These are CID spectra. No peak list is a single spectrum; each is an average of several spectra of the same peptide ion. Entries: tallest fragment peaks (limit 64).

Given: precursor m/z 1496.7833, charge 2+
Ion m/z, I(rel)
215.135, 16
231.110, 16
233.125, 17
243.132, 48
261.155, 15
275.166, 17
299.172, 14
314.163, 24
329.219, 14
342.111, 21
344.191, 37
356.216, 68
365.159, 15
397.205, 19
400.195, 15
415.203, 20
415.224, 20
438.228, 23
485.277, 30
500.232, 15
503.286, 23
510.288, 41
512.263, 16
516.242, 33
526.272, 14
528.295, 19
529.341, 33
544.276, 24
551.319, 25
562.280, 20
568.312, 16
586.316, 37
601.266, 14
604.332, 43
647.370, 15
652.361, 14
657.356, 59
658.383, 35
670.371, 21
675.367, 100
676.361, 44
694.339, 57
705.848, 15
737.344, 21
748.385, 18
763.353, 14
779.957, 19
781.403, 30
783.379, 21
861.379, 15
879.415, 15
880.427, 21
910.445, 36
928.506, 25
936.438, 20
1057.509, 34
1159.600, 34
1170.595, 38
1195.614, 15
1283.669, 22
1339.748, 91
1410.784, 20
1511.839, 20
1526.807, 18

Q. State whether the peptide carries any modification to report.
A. No reportable modification.

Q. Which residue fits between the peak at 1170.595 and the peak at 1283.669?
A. The two peaks differ by 113.074; this matches leucine or isoleucine (L/I), residue mass 113.084.

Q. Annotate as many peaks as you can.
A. y2 +QK = 275.166, y3 +Y = 438.228, y4 +L = 551.319, y5 +T = 652.361, y6 +E = 781.403, y7 +E = 910.445, y8 +F = 1057.509, y9 +L = 1170.595, y10 +I = 1283.669, y13 +SGV = 1526.807, y20^2+ = 1159.600, b2 +EL = 243.132, b3 +L = 356.216, b4 +F = 503.286, b5 +T = 604.332, b6 +A = 675.367, b9 +PGV = 928.506, b4-H2O = 485.277, b5-H2O = 586.316, b6-H2O = 657.356, a2 = 215.135, a6 = 647.370, internal LF = 261.155, internal PGVFD = 516.242, b6 M+1 = 676.361

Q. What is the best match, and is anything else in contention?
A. ELLFTAPGVFDYLSGVILFEETLYQK [near certain, 99%]

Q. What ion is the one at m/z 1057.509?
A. The ion at m/z 1057.509 is y8, corresponding to the last 8 residues (FEETLYQK), charge 1+.